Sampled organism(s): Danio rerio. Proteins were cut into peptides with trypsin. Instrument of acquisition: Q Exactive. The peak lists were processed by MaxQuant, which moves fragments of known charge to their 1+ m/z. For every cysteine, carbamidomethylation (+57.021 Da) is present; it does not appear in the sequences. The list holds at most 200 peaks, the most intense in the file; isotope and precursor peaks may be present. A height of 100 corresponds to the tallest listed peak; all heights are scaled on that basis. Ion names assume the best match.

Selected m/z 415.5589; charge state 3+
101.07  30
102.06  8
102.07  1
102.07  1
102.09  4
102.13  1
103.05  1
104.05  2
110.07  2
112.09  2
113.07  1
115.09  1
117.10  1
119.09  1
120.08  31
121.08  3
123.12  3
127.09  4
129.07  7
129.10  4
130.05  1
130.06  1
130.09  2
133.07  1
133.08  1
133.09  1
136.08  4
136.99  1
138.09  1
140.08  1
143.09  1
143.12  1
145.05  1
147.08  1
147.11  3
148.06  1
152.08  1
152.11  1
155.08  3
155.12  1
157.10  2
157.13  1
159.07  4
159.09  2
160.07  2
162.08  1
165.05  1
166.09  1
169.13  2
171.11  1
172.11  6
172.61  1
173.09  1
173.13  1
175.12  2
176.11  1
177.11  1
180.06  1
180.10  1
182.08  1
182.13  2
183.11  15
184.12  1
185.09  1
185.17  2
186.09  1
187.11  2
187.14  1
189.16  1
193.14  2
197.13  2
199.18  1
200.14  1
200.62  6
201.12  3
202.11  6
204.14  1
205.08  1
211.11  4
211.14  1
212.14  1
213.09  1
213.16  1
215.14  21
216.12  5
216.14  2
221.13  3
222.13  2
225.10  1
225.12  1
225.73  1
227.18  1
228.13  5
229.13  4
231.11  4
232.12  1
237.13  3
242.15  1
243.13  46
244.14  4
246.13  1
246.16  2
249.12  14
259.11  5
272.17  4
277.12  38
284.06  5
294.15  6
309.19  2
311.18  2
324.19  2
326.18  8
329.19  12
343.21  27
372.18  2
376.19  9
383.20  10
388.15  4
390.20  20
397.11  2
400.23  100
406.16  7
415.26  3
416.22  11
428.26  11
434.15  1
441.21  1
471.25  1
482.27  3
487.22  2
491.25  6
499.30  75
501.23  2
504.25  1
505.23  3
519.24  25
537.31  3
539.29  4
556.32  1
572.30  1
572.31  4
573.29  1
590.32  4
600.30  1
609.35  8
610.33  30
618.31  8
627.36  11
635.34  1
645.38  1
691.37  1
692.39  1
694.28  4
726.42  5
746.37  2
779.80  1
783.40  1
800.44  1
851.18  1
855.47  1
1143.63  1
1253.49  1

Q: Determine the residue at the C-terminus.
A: Alanine, symbol A.

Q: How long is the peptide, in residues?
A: A total of 11 residues.

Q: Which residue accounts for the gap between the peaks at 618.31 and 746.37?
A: The separation is 128.06, consistent with glutamine (Q) at residue mass 128.06.

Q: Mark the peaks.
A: y4 400.23, y5 499.30, b2 243.13, internal EF 277.12, F immonium 120.08, y6-NH3 610.33, Q immonium 101.07, y3 343.21, b4 519.24, a2 215.14, b3 390.20, internal EF-CO 249.12, y6 627.36, y4-NH3 383.20, internal FEV 376.19, E immonium 102.06, y3-NH3 326.18, b5 618.31, internal EFE 406.16, y4++ 200.62, a4 491.25, y3++ 172.11, internal EF-H2O 259.11, internal VQ 228.13, y7 726.42, b2 M+1 244.14, internal EFE-H2O 388.15, a5 590.32, internal VG-CO 129.10, internal GP-CO 127.09, y2-NH3 229.13, internal GP 155.08, internal EFEV 505.23, F immonium M+1 121.08, y5-NH3 482.27, y4++ M+1 201.12, a2 M+1 216.14, y2 246.16, internal VG 157.10, internal GPR 311.18, b4-H2O 501.23, R-NH3 immonium 112.09, b6 746.37, internal FEVQ 504.25, internal VQ-CO 200.14, Q immonium M+1 102.07, b2-H2O 225.12, y8 855.47, b5-H2O 600.30, y3++ M+1 172.61

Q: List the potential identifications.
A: LEFEVQVGPRA
Chance of being right: 99%
Alternative assignments: none in contention

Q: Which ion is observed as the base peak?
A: The annotation at m/z 400.23 is y4, which stands for the last 4 residues (GPRA), charge 1+.

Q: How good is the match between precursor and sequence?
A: The calculated m/z equals 415.5593; accordingly, the error equals -1.0 ppm.

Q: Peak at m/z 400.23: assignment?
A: m/z 400.23 = y4; the last 4 residues (GPRA), charge 1+.